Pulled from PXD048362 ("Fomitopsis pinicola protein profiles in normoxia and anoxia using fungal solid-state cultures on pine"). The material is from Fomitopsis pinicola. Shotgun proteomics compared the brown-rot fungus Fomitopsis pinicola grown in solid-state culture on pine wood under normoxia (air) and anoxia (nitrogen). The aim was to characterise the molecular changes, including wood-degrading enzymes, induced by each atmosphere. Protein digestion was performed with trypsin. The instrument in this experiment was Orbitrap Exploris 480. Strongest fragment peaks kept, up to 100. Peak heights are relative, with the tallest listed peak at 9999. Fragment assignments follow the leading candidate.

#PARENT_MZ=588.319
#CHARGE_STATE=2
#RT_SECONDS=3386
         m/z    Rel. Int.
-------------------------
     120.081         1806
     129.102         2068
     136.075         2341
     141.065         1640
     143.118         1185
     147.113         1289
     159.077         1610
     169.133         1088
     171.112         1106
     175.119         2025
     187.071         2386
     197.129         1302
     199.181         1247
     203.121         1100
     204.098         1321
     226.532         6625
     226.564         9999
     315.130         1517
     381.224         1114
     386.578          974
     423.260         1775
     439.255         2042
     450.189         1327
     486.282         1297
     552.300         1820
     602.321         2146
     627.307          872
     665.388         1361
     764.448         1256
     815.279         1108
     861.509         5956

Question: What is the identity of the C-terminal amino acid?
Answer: K (lysine).

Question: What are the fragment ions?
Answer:
y1-18: 129.102
Y immonium: 136.075
y1: 147.113
a2: 159.077
b2: 187.071
b3: 315.130
y3: 423.260
internal-PVIE: 439.255
y8-18^2+: 486.282
y4: 552.300
internal-PVIEY: 602.321
y5: 665.388
y7: 861.509

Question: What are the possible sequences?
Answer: ADQPVIEYLK (near certain)